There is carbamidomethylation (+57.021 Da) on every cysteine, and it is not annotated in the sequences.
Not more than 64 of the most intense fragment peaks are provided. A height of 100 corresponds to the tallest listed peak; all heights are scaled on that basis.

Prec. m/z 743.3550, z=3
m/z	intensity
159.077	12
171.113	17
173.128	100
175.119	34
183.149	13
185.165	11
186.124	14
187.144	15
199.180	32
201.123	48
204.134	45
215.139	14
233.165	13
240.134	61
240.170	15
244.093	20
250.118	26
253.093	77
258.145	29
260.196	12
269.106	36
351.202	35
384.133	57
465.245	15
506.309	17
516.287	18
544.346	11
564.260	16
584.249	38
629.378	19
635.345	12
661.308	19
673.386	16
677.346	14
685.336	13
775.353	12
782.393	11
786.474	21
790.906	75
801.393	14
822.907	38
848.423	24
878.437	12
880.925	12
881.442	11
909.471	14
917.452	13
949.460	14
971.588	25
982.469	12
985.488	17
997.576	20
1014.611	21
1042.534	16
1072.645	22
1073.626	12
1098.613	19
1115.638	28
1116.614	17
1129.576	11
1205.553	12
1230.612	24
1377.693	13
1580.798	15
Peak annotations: y2 (204.134); y3 (351.202); y4 (465.245); y6 (685.336); y9 (1042.534); y14^2 (822.907); b2 (201.123); b5 (584.249); y2-18 (186.124); y14-64 (1580.798); y14-64^2 (790.906); a2 (173.128); internal MHD (384.133)
Rank 1: SIMHDPM(+15.99)AMRPFLGYNFGK
P(correct): 45%
Also possible: SIMHDPMAM(+15.99)RPFLGYNFGK, 45%
The doubt is over which residue is modified.
Protein match: phosphoenolpyruvate carboxykinase (GTP) (DPMN_174514, A0A9D4E6I1)
Location: 495-513
Protein's organism: Dreissena polymorpha

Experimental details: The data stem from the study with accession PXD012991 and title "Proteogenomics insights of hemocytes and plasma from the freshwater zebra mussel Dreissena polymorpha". Sample species: Dreissena polymorpha. The sample was digested using trypsin. For these measurements the instrument was Q Exactive.